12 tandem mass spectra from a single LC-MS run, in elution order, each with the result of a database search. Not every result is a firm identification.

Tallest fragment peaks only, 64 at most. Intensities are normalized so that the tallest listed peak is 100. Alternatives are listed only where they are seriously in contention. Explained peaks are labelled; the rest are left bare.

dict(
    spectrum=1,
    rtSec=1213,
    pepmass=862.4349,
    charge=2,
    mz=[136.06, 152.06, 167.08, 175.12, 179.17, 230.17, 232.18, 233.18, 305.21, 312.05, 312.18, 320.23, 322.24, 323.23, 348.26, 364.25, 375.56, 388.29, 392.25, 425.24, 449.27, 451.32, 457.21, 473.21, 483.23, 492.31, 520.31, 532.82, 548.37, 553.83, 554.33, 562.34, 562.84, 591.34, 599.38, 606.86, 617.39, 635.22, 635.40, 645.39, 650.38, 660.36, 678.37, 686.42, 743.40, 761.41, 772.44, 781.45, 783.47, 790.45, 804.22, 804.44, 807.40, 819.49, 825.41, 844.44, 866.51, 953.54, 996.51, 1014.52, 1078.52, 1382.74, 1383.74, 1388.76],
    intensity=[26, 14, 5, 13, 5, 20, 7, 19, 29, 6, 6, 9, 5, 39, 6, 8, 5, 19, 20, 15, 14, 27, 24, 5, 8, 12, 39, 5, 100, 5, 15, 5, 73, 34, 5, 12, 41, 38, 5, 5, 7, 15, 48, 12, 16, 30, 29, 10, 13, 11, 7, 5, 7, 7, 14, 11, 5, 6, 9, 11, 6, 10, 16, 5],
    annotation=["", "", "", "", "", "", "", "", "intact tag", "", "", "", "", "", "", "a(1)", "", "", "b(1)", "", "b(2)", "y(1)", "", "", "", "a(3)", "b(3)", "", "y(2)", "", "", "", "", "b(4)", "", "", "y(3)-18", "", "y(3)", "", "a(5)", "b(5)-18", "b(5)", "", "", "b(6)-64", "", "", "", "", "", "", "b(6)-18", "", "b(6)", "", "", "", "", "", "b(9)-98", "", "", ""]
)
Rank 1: [+304.2071]-SGAASM[+15.9949]PS[+79.9663]SPK[+304.2071]
Confidence: 70%
Other candidates: [+304.2071]-SGAASM[+15.9949]PSS[+79.9663]PK[+304.2071], 30%
Same sequence; the site is what is uncertain.
Precursor neutral mass: 1722.855 Da

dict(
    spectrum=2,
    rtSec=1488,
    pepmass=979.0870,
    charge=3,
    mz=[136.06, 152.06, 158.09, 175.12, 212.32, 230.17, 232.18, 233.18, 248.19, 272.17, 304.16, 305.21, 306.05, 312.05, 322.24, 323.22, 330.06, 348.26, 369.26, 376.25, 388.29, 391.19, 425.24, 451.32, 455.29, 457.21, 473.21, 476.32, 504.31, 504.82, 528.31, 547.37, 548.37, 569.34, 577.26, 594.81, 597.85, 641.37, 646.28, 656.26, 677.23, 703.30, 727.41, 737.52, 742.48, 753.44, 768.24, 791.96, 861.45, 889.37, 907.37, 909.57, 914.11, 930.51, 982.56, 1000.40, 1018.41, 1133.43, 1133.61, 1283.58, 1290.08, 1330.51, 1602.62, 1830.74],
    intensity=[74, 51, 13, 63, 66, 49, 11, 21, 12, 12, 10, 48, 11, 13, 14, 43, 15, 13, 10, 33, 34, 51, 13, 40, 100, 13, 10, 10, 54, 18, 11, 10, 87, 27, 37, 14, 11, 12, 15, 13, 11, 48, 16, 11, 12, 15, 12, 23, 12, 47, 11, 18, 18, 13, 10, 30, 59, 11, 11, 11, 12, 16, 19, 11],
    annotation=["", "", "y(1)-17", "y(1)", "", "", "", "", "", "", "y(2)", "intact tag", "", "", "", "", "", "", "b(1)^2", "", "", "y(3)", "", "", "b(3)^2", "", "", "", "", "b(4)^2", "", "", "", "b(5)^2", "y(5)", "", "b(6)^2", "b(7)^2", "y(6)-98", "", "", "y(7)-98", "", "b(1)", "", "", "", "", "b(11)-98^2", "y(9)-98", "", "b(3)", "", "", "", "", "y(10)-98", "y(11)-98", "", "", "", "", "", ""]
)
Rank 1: [+304.2071]-K[+304.2071]GDVEGSQS[+79.9663]QDEGEGS[+79.9663]GESER
Confidence: 95%
Chemical formula: C98[13C]14H183N29[15N]4O54P2
Calculated mass: 2934.2414 Da
Precursor neutral mass: 2934.239 Da

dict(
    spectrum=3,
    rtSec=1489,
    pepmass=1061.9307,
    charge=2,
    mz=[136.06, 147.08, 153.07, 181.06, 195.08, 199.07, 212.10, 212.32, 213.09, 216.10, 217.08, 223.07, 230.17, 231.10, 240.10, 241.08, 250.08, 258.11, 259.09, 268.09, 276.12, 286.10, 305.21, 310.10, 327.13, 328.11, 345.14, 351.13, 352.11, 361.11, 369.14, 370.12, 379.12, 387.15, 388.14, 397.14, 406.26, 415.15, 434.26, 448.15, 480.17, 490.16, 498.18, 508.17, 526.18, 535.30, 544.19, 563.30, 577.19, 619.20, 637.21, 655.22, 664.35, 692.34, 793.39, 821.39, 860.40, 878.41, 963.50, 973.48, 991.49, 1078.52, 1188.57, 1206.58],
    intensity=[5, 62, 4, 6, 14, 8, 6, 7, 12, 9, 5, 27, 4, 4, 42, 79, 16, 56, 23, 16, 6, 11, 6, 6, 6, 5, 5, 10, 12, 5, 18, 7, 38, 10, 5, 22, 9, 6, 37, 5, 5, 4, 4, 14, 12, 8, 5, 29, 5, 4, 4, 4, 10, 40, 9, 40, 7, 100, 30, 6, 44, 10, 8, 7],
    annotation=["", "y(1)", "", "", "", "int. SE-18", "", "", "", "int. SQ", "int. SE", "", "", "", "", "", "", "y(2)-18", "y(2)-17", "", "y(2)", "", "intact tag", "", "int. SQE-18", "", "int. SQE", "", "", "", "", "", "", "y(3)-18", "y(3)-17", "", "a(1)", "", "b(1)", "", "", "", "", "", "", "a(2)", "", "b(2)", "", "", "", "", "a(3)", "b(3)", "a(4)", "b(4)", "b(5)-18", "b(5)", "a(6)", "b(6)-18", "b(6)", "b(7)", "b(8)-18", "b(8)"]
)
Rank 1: [+304.2071]-EEEEGISQES[+79.9663]SEEEQ
Confidence: 80%
Other candidates: [+304.2071]-EEEEGISQESS[+79.9663]EEEQ, 20%
Same sequence; the site is what is uncertain.
Precursor neutral mass: 2121.847 Da

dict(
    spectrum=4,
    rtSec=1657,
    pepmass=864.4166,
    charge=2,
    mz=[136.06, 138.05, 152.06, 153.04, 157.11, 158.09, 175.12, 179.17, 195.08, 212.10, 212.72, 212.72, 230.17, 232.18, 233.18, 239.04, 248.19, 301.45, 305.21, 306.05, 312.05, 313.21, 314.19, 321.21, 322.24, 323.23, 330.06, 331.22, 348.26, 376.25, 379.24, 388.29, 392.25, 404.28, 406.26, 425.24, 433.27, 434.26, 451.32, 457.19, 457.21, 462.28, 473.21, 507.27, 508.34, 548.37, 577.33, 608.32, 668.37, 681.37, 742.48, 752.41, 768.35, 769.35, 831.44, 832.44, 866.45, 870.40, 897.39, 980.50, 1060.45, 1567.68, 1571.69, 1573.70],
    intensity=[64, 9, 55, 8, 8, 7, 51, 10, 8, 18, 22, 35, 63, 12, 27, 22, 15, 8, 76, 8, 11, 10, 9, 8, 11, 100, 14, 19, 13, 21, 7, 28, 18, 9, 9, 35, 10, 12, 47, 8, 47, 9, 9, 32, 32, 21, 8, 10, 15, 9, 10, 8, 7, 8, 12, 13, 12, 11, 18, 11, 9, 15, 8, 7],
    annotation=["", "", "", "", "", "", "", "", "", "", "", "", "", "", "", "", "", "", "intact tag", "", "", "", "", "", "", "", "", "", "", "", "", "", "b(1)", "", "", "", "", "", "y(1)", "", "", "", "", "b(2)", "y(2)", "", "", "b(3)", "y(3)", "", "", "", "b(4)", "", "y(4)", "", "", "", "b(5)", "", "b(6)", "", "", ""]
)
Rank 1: [+304.2071]-SDTC[+57.0215]EYC[+57.0215]GK[+304.2071]
Confidence: 99%
Chemical formula: C59[13C]14H116N14[15N]4O25S2
Calculated mass: 1726.8152 Da
Precursor neutral mass: 1726.819 Da

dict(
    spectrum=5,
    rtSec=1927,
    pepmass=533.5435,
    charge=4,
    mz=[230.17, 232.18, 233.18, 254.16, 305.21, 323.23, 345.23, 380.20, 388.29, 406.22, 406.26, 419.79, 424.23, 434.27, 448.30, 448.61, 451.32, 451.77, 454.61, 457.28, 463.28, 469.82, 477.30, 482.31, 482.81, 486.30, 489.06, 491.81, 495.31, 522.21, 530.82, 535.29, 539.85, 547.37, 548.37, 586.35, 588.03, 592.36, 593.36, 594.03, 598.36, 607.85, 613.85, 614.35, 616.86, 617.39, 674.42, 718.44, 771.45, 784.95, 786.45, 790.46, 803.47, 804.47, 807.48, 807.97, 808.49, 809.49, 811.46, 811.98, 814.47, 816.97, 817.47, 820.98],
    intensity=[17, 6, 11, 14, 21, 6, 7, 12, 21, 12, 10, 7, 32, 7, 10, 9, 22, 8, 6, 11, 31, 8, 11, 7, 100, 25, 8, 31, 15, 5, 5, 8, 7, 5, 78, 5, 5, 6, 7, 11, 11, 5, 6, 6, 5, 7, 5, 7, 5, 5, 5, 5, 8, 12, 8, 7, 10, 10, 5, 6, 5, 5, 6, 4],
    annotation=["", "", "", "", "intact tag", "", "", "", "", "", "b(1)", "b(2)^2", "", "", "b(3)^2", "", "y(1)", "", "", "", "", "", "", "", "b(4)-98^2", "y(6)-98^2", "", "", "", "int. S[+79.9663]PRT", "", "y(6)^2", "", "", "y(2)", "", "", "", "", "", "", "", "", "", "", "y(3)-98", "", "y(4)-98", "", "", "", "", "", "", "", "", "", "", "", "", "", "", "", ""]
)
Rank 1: [+304.2071]-TK[+304.2071]GS[+79.9663]PRTS[+79.9663]PK[+304.2071]
Confidence: 90%
Other candidates: [+304.2071]-TK[+304.2071]GS[+79.9663]PRT[+79.9663]SPK[+304.2071], 10%
Same sequence; the site is what is uncertain.
Chemical formula: C68[13C]21H156N18[15N]6O30P2
Calculated mass: 2130.1421 Da
Precursor neutral mass: 2130.145 Da

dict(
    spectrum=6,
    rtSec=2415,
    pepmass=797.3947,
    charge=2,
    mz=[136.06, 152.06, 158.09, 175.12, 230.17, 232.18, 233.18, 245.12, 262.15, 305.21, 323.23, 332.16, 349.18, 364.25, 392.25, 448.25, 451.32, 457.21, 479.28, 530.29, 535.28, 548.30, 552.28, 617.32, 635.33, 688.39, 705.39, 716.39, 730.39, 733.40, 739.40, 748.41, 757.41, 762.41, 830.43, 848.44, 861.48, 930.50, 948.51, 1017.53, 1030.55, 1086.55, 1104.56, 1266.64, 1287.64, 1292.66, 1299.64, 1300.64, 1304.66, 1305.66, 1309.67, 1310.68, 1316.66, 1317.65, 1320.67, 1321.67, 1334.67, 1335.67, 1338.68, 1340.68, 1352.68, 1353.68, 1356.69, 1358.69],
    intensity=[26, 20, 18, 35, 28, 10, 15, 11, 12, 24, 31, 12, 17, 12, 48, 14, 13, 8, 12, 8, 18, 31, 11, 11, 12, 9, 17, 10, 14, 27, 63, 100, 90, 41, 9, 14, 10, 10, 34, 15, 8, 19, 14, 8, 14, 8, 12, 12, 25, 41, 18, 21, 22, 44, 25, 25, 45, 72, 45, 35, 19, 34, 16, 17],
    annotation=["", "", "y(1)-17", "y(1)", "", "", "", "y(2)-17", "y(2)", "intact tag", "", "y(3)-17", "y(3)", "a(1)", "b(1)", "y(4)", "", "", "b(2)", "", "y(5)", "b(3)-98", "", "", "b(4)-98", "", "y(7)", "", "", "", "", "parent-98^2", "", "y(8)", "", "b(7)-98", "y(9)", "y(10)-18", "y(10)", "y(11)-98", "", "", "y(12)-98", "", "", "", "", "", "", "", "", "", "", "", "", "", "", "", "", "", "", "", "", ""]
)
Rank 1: [+304.2071]-SSS[+79.9663]SVGGLSVSSR
Confidence: 90%
Other candidates: [+304.2071]-SSSS[+79.9663]VGGLSVSSR, 10%
Same sequence; the site is what is uncertain.
Chemical formula: C55[13C]7H110N17[15N]2O27P
Calculated mass: 1592.7732 Da
Precursor neutral mass: 1592.775 Da

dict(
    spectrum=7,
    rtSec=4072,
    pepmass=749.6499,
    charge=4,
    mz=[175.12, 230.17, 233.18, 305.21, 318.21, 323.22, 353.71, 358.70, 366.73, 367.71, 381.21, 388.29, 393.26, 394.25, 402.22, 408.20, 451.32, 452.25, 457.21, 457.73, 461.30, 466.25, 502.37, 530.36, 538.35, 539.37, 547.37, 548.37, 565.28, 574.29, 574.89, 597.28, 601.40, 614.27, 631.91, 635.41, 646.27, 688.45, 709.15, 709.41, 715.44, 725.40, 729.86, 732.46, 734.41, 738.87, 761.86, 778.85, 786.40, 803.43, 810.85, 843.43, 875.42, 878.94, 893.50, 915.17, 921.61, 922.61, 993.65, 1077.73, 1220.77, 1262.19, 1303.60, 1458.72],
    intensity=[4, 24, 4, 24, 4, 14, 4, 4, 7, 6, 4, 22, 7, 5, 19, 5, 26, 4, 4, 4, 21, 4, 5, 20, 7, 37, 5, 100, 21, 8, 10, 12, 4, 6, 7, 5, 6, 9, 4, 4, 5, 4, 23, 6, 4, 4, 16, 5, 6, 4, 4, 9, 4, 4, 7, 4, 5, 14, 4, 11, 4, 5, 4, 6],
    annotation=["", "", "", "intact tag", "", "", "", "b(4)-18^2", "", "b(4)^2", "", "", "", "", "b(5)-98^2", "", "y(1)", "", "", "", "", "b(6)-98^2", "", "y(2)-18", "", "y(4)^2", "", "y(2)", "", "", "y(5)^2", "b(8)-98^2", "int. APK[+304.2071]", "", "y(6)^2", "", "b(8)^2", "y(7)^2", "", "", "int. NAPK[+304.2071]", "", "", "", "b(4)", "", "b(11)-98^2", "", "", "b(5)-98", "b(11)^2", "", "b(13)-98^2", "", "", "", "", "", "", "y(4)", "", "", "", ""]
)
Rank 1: [+304.2071]-GRSES[+79.9663]QM[+15.9949]DITDINAPK[+304.2071]PK[+304.2071]
Confidence: 95%
Chemical formula: C106[13C]21H215N28[15N]6O43PS
Calculated mass: 2994.5667 Da
Precursor neutral mass: 2994.570 Da

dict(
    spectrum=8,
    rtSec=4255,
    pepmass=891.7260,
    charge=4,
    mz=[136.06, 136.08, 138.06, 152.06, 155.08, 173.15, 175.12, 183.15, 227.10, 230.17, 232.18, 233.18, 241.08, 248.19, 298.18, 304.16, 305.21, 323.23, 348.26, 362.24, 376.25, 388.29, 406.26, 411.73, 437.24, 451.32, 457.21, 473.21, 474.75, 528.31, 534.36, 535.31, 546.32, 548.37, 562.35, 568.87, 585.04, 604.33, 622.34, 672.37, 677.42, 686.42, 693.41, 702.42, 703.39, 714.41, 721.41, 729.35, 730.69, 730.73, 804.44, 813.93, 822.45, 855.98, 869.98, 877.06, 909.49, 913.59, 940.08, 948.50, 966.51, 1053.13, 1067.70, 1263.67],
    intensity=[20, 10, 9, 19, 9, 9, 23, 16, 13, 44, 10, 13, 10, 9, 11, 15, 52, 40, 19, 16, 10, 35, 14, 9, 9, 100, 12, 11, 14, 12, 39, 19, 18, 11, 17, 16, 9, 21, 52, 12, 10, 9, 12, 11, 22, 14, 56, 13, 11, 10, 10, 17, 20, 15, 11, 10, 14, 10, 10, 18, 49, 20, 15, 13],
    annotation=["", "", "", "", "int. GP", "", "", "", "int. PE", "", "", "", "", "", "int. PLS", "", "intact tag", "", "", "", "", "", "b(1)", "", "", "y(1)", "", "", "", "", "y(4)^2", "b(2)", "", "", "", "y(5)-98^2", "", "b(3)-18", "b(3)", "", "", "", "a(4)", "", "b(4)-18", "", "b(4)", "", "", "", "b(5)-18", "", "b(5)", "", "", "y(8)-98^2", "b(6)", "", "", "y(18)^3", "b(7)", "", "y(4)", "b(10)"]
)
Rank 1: [+304.2071]-TESVTSGPLSPEGS[+79.9663]PSK[+304.2071]S[+79.9663]PSK[+304.2071]K[+304.2071]
Confidence: 85%
Other candidates: [+304.2071]-TESVTSGPLS[+79.9663]PEGSPSK[+304.2071]S[+79.9663]PSK[+304.2071]K[+304.2071], 5%
Same sequence; the site is what is uncertain.
Chemical formula: C124[13C]28H257N29[15N]8O54P2
Calculated mass: 3562.8679 Da
Precursor neutral mass: 3562.875 Da

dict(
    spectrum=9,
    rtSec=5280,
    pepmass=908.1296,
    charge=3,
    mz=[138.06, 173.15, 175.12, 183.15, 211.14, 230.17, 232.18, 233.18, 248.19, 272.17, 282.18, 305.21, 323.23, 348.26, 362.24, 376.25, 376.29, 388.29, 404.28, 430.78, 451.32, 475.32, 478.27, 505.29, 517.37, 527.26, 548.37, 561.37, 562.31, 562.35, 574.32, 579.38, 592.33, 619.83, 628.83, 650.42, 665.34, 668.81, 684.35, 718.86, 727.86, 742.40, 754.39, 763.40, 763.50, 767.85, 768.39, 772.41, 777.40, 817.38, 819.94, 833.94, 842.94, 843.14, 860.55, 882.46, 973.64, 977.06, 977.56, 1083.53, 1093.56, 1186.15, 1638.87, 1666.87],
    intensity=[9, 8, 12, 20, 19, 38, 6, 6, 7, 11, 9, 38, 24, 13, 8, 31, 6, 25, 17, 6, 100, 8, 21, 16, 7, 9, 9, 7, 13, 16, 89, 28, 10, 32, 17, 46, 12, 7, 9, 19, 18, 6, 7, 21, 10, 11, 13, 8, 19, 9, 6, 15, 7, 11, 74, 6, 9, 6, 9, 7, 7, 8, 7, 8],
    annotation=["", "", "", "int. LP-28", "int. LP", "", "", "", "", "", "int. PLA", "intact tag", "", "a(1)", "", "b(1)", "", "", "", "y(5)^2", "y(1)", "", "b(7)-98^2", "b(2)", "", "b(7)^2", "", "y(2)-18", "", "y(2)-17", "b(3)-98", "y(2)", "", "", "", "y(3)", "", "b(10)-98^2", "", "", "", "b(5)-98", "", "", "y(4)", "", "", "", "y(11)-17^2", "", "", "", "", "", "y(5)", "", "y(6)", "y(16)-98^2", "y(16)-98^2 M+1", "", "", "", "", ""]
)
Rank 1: [+304.2071]-AES[+79.9663]PAGRVS[+79.9663]DESVLPLAQK[+304.2071]
Confidence: 85%
Other candidates: [+304.2071]-AES[+79.9663]PAGRVSDES[+79.9663]VLPLAQK[+304.2071], 15%
Same sequence; the site is what is uncertain.
Chemical formula: C99[13C]14H192N26[15N]4O42P2
Calculated mass: 2721.3637 Da
Precursor neutral mass: 2721.367 Da

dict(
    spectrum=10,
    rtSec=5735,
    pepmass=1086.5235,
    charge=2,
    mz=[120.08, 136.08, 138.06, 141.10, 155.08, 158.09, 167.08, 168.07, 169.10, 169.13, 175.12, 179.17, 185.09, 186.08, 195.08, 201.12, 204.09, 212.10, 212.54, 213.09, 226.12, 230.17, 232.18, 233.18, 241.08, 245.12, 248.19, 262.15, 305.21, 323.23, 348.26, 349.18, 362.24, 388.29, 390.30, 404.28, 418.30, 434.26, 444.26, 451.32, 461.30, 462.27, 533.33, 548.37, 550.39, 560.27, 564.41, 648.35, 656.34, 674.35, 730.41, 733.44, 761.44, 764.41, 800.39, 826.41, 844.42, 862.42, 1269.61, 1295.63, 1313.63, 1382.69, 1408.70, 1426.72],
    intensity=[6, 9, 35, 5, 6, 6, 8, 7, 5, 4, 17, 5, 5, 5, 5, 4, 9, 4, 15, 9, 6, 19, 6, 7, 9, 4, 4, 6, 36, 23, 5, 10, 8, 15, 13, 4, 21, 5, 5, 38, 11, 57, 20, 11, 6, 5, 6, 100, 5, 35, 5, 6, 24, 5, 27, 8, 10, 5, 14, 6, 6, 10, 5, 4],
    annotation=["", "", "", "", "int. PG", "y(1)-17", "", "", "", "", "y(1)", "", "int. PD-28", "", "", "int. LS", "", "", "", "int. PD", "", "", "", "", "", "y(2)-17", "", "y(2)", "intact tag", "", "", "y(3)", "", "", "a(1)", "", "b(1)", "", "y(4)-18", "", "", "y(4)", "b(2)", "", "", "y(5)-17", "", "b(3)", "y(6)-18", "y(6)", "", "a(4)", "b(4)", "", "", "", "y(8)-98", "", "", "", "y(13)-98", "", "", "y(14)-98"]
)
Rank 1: [+304.2071]-IDDIPGLSDTS[+79.9663]PDLSSR
Confidence: 55%
Other candidates: [+304.2071]-IDDIPGLS[+79.9663]DTSPDLSSR, 40%; [+304.2071]-IDDIPGLSDT[+79.9663]SPDLSSR, 5%
Same sequence; the site is what is uncertain.
Precursor neutral mass: 2171.032 Da

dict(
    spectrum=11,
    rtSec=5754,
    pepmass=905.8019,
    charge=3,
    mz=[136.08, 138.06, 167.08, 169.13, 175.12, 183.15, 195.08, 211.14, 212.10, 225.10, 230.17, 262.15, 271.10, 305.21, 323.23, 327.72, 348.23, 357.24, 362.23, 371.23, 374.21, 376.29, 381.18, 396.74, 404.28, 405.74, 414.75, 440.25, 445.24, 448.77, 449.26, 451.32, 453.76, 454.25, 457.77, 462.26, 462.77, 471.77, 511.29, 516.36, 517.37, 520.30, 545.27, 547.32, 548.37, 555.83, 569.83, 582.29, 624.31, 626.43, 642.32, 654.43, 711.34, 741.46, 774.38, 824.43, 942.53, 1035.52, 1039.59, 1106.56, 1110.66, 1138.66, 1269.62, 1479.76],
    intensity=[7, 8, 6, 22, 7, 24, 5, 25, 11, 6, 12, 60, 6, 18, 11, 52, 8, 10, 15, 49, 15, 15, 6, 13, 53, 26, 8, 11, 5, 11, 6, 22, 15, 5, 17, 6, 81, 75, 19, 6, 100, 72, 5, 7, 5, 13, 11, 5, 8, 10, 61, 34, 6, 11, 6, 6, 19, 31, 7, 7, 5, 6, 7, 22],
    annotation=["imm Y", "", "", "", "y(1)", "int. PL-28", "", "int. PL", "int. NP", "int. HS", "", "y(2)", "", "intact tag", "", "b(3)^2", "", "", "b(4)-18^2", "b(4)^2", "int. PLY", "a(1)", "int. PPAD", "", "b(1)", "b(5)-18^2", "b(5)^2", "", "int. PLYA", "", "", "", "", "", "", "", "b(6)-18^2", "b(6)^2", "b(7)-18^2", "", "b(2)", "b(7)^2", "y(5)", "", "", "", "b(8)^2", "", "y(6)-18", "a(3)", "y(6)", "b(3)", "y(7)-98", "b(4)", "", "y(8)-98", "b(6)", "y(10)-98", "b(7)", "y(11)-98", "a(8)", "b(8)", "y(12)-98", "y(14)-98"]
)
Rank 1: [+304.2071]-VLHSSNPVPLYAPNLS[+79.9663]PPADSR
Confidence: 99%
Chemical formula: C112[13C]7H189N30[15N]2O38P
Calculated mass: 2714.3754 Da
Precursor neutral mass: 2714.384 Da

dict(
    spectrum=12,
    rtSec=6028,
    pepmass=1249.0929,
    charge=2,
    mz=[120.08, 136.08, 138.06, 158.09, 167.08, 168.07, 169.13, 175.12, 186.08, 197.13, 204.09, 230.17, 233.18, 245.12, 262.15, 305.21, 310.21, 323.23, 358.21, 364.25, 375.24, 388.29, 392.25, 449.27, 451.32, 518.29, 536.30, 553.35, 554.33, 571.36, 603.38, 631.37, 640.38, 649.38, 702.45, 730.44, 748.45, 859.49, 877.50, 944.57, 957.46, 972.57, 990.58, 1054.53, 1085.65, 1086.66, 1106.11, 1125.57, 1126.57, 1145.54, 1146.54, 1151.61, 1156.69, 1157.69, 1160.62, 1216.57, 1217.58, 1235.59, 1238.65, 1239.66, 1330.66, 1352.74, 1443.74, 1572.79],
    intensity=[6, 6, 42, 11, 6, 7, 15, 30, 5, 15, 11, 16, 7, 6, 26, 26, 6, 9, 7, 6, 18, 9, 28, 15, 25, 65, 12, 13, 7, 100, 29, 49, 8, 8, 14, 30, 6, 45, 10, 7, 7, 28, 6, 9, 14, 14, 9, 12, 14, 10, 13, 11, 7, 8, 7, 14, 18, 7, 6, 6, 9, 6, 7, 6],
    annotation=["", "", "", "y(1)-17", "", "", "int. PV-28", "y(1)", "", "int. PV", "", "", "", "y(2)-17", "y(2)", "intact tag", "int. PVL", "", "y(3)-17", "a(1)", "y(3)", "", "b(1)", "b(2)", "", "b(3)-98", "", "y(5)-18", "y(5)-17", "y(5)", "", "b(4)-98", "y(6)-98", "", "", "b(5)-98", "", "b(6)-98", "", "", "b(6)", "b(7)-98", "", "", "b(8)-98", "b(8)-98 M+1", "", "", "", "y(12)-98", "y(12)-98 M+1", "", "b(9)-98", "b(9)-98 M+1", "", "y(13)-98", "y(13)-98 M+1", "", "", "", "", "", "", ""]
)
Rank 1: [+304.2071]-SGS[+79.9663]IVELLAGGGSSC[+57.0215]S[+79.9663]PVLSR
Confidence: 95%
Chemical formula: C92[13C]7H172N26[15N]2O40P2S
Calculated mass: 2496.1657 Da
Precursor neutral mass: 2496.171 Da

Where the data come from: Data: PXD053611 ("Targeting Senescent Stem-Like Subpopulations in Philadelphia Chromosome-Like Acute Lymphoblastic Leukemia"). The sample derives from Mus musculus. Sample details: run type: fraction series; material: leukemia cells from xenograft; health: CRLF2-rearranged Ph-like B-cell acute lymphoblastic leukemia; treatment: ruxolitinib in vivo; extract: TiO2 phosphopeptide enrichment; mixed channels: ruxolitinib 0, 3, 7, 28, 56 days in two xenograft models; fraction: 20. Cleavage enzyme: trypsin. Precursors were fragmented using HCD; instrument: Q Exactive HF.